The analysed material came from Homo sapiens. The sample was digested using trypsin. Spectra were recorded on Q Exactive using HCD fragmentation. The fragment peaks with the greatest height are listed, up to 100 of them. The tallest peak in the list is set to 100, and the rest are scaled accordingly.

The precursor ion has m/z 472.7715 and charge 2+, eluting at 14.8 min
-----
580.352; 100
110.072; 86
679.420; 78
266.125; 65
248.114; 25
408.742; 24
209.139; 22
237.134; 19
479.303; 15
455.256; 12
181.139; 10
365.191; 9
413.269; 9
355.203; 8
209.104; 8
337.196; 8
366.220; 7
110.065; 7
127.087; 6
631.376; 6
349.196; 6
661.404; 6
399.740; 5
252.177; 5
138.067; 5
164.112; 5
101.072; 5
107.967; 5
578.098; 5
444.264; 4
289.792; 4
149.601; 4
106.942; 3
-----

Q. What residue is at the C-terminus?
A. Arginine, R.

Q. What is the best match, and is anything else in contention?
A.
* GAHVTINAR[+6.0201]: 99%

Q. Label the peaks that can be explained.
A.
y1 181.139
y2 252.177
y3 366.220
y4 479.303
y5 580.352
y6 679.420
y7²⁺ 408.742
y8²⁺ 444.264
b3 266.125
b4 365.191
y1-NH3 164.112
y3-NH3 349.196
y6-H2O 661.404
y7-H2O²⁺ 399.740
b3-H2O 248.114
a2 101.072
a4 337.196
AH internal 209.104
HV-CO internal 209.139
HV internal 237.134
immonium H 110.072

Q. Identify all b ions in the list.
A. b3 and b4.

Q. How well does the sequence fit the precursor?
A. The theoretical value, m/z 472.7720, yields a relative error of -1.1 ppm.

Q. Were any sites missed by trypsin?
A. The peptide contains none.